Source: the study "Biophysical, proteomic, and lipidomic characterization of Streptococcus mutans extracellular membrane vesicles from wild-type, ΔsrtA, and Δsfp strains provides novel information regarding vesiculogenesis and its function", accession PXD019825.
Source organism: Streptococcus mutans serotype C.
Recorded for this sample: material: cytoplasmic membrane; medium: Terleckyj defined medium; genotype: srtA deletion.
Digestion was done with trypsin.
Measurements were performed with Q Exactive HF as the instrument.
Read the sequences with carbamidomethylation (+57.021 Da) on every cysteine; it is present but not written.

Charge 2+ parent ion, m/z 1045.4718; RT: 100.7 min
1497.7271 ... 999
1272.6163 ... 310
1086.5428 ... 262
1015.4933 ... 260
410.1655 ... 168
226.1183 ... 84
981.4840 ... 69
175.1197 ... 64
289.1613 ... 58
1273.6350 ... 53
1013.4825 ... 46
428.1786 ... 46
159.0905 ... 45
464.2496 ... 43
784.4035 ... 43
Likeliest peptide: ETNTM[+15.9949]PQWAGSSWYFLR
ID confidence: 90%
Mods: oxidation on M5 | Chemical formula: C95H132N24O28S | Calculated mass: 2088.9364 Da | Precursor mass error: -3.5 ppm | Share of listed intensity explained: 85% | Organism: Streptococcus mutans
Fragment ions: 1497.7271 -> y12; 1272.6163 -> y10; 1086.5428 -> y9; 1015.4933 -> y8; 226.1183 -> int. PQ; 175.1197 -> y1; 1013.4825 -> parent-CH4SO++; 428.1786 -> b4-H2O; 159.0905 -> imm. W; 784.4035 -> y5